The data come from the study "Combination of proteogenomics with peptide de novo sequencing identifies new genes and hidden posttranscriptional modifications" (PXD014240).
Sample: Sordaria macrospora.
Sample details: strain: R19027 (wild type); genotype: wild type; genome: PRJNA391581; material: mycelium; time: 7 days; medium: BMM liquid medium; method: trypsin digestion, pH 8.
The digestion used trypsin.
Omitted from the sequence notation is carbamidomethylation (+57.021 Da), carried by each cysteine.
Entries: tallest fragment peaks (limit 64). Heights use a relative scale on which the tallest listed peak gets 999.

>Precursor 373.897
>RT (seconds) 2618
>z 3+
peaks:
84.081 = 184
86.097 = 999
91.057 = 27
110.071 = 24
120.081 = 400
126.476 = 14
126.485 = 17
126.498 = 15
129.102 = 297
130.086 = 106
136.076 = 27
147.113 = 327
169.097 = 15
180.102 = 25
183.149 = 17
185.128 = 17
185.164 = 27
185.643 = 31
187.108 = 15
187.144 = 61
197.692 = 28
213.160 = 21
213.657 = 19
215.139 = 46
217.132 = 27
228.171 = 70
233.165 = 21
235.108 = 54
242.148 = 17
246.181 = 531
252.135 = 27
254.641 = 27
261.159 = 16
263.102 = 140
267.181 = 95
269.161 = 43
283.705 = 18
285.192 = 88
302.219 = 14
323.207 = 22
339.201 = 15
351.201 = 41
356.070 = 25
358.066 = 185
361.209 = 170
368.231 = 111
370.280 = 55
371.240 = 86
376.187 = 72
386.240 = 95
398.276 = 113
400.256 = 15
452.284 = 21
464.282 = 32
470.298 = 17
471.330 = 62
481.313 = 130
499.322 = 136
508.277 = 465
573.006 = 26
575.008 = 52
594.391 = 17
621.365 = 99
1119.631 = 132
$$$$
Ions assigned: immonium K-NH3 = 84.081, immonium L/I = 86.097, immonium F = 120.081, y1-H2O = 129.102, y1-NH3 = 130.086, y1 = 147.113, b2-NH3 = 169.097, int VI-CO = 185.164, int IT-CO = 187.144, int VI = 213.160, int IT = 215.139, y2-H2O = 228.171, int IF-CO = 233.165, int FD-CO = 235.108, y2 = 246.181, y4(2+) = 254.641, int IF = 261.159, int FD = 263.102, b3-H2O = 267.181, b3 = 285.192, y3 = 361.209, a4 = 370.280, b7-H2O(2+) = 371.240, int IFD = 376.187, b4 = 398.276, a5 = 471.330, b5-H2O = 481.313, b5 = 499.322, y4 = 508.277, y5 = 621.365
Peptide call: GKVITIFDVK
Confidence: secure, 99%
Competing matches: n/a
PTMs: none
Chemical formula: C53H90N12O14
Theoretical neutral mass: 1118.6699 Da
From protein: Activator of Hsp90 ATPase AHSA1-like N-terminal domain-containing protein (SMACR_00671, A0A8S8ZWQ8)
Position in protein: 59-68
Neutral mass: 1118.669 Da
Order not shown by the fragments: G1-V3